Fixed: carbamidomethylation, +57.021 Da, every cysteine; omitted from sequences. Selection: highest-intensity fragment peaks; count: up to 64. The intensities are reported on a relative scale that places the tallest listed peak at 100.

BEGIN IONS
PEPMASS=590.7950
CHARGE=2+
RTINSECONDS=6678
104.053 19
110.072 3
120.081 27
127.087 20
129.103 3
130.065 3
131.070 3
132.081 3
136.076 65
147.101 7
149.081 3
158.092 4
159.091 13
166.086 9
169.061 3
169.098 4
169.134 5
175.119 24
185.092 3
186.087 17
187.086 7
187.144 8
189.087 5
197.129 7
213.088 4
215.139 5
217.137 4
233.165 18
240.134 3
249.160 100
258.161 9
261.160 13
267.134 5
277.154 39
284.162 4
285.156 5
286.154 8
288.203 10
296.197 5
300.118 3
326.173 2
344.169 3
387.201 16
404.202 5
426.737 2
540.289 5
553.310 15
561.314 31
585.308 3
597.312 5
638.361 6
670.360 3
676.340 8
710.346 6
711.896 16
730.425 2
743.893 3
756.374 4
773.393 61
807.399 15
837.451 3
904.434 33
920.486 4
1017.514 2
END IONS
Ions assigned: 104.053 -> imm(M), 136.076 -> imm(Y), 158.092 -> y1-17, 159.091 -> imm(W), 175.119 -> y1, 185.092 -> internal PD-28, 213.088 -> internal PD, 249.160 -> a2, 277.154 -> b2, 300.118 -> internal PDS, 344.169 -> y2-17, 387.201 -> y6^2, 561.314 -> y4, 676.340 -> y5, 756.374 -> y6-17, 773.393 -> y6, 904.434 -> y7, 1017.514 -> y8
Ranked matches:
1. YIMPDSLWR (0.99)
PTMs: none; Elemental formula: C55H81N13O14S; Explained intensity: 58%; Cleavages seen: 6 of 8; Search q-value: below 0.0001; Species: Chlamydomonas reinhardtii; Observed mass: 1179.575 Da; Order taken from the database: S6-W8

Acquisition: The material is from Chlamydomonas reinhardtii. Sample conditions: strain: 21gr (CC-1690, mt+); genotype: wild type; material: cilia. Protein cleavage by trypsin. Instrument: Q Exactive HF, HCD.